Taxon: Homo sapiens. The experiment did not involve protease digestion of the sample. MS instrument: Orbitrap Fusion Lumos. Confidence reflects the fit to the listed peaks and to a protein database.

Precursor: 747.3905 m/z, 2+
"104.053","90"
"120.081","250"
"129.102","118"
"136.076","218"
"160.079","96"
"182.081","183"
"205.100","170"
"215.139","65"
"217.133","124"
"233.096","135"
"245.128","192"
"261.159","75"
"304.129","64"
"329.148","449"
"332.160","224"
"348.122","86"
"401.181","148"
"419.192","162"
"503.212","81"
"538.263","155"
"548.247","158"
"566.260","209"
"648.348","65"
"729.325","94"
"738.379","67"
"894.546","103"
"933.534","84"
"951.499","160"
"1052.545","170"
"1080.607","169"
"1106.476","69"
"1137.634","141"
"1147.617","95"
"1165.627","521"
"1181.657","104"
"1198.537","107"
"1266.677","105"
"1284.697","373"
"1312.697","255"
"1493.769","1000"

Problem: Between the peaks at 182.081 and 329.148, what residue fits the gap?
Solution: The two peaks differ by 147.067; this matches phenylalanine (F), residue mass 147.068.

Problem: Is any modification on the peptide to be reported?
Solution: None to report.

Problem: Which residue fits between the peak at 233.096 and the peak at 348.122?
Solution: The residue mass of aspartate (D) is 115.027, which matches the gap of 115.026.

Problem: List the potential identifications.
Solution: MTDAKKLYTLFY (prob. 99%)

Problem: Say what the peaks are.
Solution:
  104.053 Imm-M
  120.081 Imm-F
  136.076 Imm-Y
  182.081 y1
  205.100 a2
  215.139 internal TL
  233.096 b2
  261.159 internal LF
  329.148 y2
  348.122 b3
  738.379 precursor-H2O²⁺
  951.499 b8
  1052.545 b9
  1137.634 a10
  1147.617 b10-H2O
  1165.627 b10
  1284.697 a11
  1312.697 b11
  1493.769 precursor